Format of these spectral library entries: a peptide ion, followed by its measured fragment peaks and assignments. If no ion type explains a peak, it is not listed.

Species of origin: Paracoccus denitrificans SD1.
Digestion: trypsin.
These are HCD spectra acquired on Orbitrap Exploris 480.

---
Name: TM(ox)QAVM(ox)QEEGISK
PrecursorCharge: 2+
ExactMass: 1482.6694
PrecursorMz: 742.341
data:
  147.113: 23  # y1
  201.123: 16  # int. IS
  234.144: 43  # y2
  249.089: 100  # b2
  313.148: 14  # b3-CH4SO
  377.150: 24  # b3
  448.184: 30  # b4
  547.251: 20  # b5
  790.390: 19  # y7
  937.424: 55  # y8
  1107.531: 54  # y10
Probability correct: 99%

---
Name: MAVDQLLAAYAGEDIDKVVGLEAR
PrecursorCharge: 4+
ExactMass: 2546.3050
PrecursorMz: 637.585
data:
  175.090: 11  # a2
  175.119: 31  # y1
  203.085: 14  # b2
  207.113: 23  # int. AY-CO
  235.108: 19  # int. AY
  244.092: 9  # int. DQ
  246.156: 32  # y2
  302.097: 12  # int. GED
  306.145: 11  # int. AAY
  357.176: 11  # int. DQL
  373.136: 10  # int. AGED
  375.198: 12  # y3
  545.236: 17  # b5
  545.304: 59  # y5
  607.842: 14  # y11^2+
  644.371: 59  # y6
  658.322: 56  # b6
  700.872: 100  # y13^2+
  736.390: 100  # y14^2+
  743.447: 36  # y7
  771.407: 19  # b7
  817.921: 68  # y15^2+
  842.445: 20  # b8
  853.439: 59  # y16^2+
  871.535: 19  # y8
  888.960: 55  # y17^2+
  913.485: 23  # b9
  945.500: 13  # y18^2+
  986.559: 36  # y9
  1099.642: 12  # y10
  1214.672: 11  # y11
  1400.738: 13  # y13
Probability correct: 99%

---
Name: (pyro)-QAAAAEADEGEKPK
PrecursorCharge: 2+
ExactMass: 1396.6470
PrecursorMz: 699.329
data:
  115.087: 3  # int. AA-CO
  129.102: 12  # y1-H2O
  143.081: 8  # int. AA
  147.113: 3  # y1
  173.092: 4  # int. AE-CO
  187.071: 2  # int. AD
  201.087: 16  # int. AE
  226.118: 10  # a3
  226.154: 5  # y2-H2O
  244.165: 31  # y2
  245.077: 2  # int. DE
  254.113: 37  # b3
  272.123: 11  # int. AAE
  297.155: 38  # a4
  298.103: 2  # int. EAD-H2O
  316.114: 4  # int. EAD
  325.150: 100  # b4
  343.161: 4  # int. AAAE
  368.192: 5  # a5
  372.260: 13  # y3
  387.150: 4  # int. AEAD
  396.187: 50  # b5
  431.140: 3  # int. DEGE
  437.219: 4  # y8^2+
  492.736: 7  # y9-H2O^2+
  501.740: 7  # y9^2+
  525.230: 17  # b6
  537.258: 22  # y10^2+
  558.324: 16  # y5
  563.771: 2  # y11-H2O^2+
  572.777: 13  # y11^2+
  596.266: 5  # b7
  608.297: 8  # y12^2+
  669.354: 3  # y6-H2O
  687.367: 20  # y6
  690.325: 4  # precursor-H2O^2+
  784.388: 2  # y7-H2O
  802.394: 28  # y7
  855.415: 3  # y8-H2O
  873.431: 58  # y8
  984.461: 11  # y9-H2O
  1002.473: 53  # y9
  1055.504: 4  # y10-H2O
  1073.510: 37  # y10
  1144.546: 4  # y11
Probability correct: 99%

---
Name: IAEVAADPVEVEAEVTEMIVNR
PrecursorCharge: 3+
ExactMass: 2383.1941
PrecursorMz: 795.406
data:
  169.134: 8  # int. PV-CO
  175.119: 13  # y1
  183.113: 9  # int. VT-H2O
  185.128: 27  # b2
  197.128: 6  # int. PV
  201.087: 19  # int. AE
  201.124: 11  # int. VT
  229.118: 16  # int. EV
  231.098: 5  # int. TE
  272.134: 5  # y2-NH3
  289.162: 27  # y2
  300.155: 16  # int. AEV
  312.155: 7  # int. DPV
  314.171: 34  # b3
  326.171: 19  # int. PVE
  330.129: 5  # int. EAE
  357.176: 5  # int. VAAD
  358.160: 5  # int. EVE
  371.194: 15  # int. AEVA
  385.247: 8  # a4
  388.230: 38  # y3
  413.240: 17  # b4
  425.242: 10  # int. PVEV
  429.198: 6  # int. EVEA
  441.197: 9  # int. DPVE
  484.279: 14  # b5
  501.315: 33  # y4
  554.281: 14  # int. PVEVE
  555.314: 14  # b6
  625.320: 10  # int. PVEVEA
  632.354: 42  # y5
  670.339: 35  # b7
  761.397: 45  # y6
  862.445: 100  # y7
  866.464: 14  # b9
  961.515: 48  # y8
  995.503: 30  # b10
  1090.557: 34  # y9
  1161.594: 31  # y10
  1223.615: 9  # b12
  1290.637: 22  # y11
  1389.703: 9  # y12
  1518.747: 10  # y13
Probability correct: 99%

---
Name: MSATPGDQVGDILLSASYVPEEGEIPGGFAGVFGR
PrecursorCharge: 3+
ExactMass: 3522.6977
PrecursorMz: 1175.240
data:
  272.106: 2  # b3-H2O
  290.117: 2  # b3
  316.113: 2  # int. EEG
  356.145: 10  # int. PEE
  363.170: 2  # a4
  373.154: 4  # b4-H2O
  379.208: 7  # y3
  391.164: 16  # b4
  413.167: 3  # int. PEEG
  482.754: 8  # y10^2+
  497.234: 4  # int. PGDQV
  535.301: 5  # y5
  542.209: 23  # int. PEEGE
  606.338: 4  # y6
  655.292: 18  # int. PEEGEI
  809.895: 17  # y16^2+
  859.432: 1  # y17^2+
  867.453: 7  # y9
  887.388: 6  # b9
  964.499: 100  # y10
  1059.442: 5  # b11
  1077.578: 14  # y11
  1154.531: 4  # b12-H2O
  1172.522: 9  # b12
  1206.620: 3  # y12
  1263.651: 11  # y13
  1267.615: 4  # b13-H2O
  1285.612: 14  # b13
  1380.670: 2  # b14-H2O
  1392.699: 4  # y14
  1398.683: 7  # b14
  1521.733: 5  # y15
  1538.757: 2  # b16-H2O
  1556.736: 1  # b16
  1601.763: 1  # y16-NH3
  1618.790: 84  # y16
  1625.794: 5  # b17-H2O
  1717.832: 7  # y17
  1887.914: 4  # b19-H2O
  1905.917: 6  # b19
Probability correct: 99%